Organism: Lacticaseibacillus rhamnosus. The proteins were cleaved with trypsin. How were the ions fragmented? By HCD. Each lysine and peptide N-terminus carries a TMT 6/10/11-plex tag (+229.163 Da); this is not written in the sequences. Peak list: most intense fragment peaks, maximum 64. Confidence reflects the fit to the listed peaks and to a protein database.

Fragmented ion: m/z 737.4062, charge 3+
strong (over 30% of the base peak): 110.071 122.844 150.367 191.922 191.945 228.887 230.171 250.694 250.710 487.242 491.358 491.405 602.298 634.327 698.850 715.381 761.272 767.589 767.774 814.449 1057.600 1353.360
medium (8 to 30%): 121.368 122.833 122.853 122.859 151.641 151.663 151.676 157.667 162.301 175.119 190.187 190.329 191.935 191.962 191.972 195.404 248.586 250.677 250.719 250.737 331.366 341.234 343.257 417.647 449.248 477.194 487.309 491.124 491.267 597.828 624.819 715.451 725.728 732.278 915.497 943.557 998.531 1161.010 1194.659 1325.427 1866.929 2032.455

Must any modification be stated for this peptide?
Negative.

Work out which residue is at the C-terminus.
The residue is arginine (R).

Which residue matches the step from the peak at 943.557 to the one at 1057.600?
Taking the difference yields 114.043, in agreement with asparagine (N), residue mass 114.043.

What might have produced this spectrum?
ADDALVTTHNEVQVLSLR - secure

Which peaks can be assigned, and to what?
- 110.071: immonium H
- 1057.600: y9
- 698.850: b11^2
- 602.298: b4
- 715.381: b5
- 814.449: b6
- 230.171: tag ion
- 634.327: b10^2
- 998.531: b8-H2O
- 175.119: y1
- 1194.659: y10
- 943.557: y8
- 715.451: y6
- 597.828: y10^2
- 915.497: b7

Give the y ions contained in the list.
y1, y6, y8, y9 and y10.

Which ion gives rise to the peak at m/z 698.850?
Ion: b11^2. m/z: 698.850. Corresponds to the first 11 residues (ADDALVTTHNE), charge 2+.

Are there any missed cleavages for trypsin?
No.